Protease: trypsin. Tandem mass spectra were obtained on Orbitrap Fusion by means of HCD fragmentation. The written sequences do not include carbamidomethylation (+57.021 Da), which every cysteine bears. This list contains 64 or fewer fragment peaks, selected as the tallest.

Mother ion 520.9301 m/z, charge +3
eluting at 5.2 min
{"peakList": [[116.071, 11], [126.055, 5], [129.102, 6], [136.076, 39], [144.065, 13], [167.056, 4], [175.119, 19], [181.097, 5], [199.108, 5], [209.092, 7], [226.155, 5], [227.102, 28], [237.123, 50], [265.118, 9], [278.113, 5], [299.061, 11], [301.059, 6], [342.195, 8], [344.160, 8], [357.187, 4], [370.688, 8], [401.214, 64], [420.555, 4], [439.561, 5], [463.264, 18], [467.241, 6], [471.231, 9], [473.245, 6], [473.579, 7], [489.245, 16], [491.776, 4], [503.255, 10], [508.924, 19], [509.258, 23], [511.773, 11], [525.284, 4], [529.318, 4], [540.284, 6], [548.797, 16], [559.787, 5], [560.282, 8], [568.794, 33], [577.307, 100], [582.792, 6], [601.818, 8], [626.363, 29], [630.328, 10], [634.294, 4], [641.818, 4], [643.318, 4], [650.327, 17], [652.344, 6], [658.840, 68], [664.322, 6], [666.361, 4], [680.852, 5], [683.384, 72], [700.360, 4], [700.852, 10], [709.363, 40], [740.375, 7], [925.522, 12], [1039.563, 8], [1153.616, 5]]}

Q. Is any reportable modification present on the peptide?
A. Yes; acetylation on the N-terminus and a diglycine remnant of ubiquitin on K6.

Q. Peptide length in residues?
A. 12 amino acid residues.

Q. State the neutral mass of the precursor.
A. Result 1559.768 Da; calc: (m/z − 1.00728) × 3.

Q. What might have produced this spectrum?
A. (+42.01)-TTYNNK(+114.04)GPKPER
Est. probability: 99%

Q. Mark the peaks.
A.
y9(2+): 577.307
y6: 683.384
y10(2+): 658.840
y3: 401.214
int. TY-CO: 237.123
y11(2+): 709.363
immonium Y: 136.076
y9-NH3(2+): 568.794
y5: 626.363
b2-H2O: 227.102
y1: 175.119
y7(2+): 463.264
y10-NH3(2+): 650.327
b1: 144.065
y7: 925.522
y8-NH3(2+): 511.773
a1: 116.071
y11-NH3(2+): 700.852
int. NNK(+114.04): 471.231
int. TY: 265.118
y6(2+): 342.195
y8: 1039.563
y11(3+) isotope: 473.579
y11(3+): 473.245
y10(3+): 439.561
y9: 1153.616
int. YN: 278.113
int. PK: 226.155
int. NK(+114.04): 357.187
int. YNNK(+114.04): 634.294
y11-H2O(2+): 700.360
y6-NH3: 666.361